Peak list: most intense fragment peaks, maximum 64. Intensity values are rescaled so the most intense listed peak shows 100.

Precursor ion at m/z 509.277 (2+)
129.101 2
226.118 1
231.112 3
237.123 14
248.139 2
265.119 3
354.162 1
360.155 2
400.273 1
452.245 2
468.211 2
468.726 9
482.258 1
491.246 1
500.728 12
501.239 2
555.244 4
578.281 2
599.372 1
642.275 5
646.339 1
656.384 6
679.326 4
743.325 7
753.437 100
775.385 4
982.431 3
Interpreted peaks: 656.384 y6 | 753.437 y7 +P | 265.119 b2 +TY | 237.123 a2 | 226.118 PGA internal
Interpretation: TYPGAQKPR
Conf.: 99%
Theoretical neutral mass: 1016.5403 Da | Bond coverage: 2 of 8 | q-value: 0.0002 | From protein: Neural/ectodermal development factor IMP-L2 (ImpL2, Q09024) | Residues: 167-175 | Species: Drosophila melanogaster
Likely co-fragmented peptide: QFTSSSSM[Oxidation]K, 2+, precursor 509.73. Ions: 468.211 y4 | 555.244 y5 | 642.275 y6 | 743.325 y7

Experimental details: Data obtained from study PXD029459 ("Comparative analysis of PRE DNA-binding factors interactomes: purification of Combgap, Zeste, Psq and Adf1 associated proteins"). The material is from Drosophila melanogaster. Conditions of this sample: strain: S2 cells; material: nuclear extract; extract: immunoprecipitation eluate. Digestion enzyme: trypsin. These spectra were measured on Orbitrap Fusion Lumos.